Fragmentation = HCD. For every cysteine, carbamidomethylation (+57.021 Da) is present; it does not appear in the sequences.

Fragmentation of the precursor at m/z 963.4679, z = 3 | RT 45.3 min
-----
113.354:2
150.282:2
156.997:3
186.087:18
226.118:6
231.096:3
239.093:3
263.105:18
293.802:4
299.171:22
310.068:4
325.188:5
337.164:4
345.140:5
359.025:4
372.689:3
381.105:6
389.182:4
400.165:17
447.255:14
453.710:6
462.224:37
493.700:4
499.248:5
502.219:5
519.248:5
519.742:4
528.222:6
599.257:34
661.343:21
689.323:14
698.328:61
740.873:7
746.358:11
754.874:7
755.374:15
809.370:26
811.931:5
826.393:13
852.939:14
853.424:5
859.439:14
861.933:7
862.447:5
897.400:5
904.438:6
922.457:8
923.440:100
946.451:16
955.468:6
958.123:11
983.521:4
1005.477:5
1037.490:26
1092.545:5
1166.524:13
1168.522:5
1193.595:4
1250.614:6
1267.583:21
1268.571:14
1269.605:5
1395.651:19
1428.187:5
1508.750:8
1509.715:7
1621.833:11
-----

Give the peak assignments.
y2 = 263.105 | y3 = 400.165 | y4 = 528.222 | y5 = 599.257 | y6 = 698.328 | y7 = 826.393 | y8 = 923.440 | y8++ = 462.224 | y9 = 1037.490 | y9++ = 519.248 | y10 = 1166.524 | y11 = 1267.583 | b2 = 186.087 | b3 = 299.171 | b5 = 499.248 | b10 = 1092.545 | b11 = 1193.595 | b13 = 1395.651 | b14 = 1508.750 | b14++ = 754.874 | b15 = 1621.833 | b16++ = 861.933 | y7-NH3 = 809.370 | y8-NH3++ = 453.710 | b8-H2O = 859.439 | b13-H2O++ = 689.323 | b14-NH3++ = 746.358 | b16-H2O++ = 852.939 | b16-NH3++ = 853.424 | internal-PQ = 226.118 | internal-TE = 231.096 | internal-PQV = 325.188 | internal-AQH = 337.164 | internal-TEN = 345.140 | internal-PQVAQH = 661.343

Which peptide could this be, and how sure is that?
ANLAEIQHQSTSDLLTENPQVAQHPM(ox)
Conf.: 0.99

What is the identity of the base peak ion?
That peak, m/z 923.440, is y8: the last 8 residues (PQVAQHPM), charge 1+.

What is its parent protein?
RIB43A-like with coiled-coils protein 1 (RIBC1, Q8N443), residues 239 to 264.

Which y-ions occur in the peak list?
y2, y3, y4, y5, y6, y7, y8, y9, y10 and y11.

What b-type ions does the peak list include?
b2, b3, b5, b10, b11, b13, b14, b15 and b16.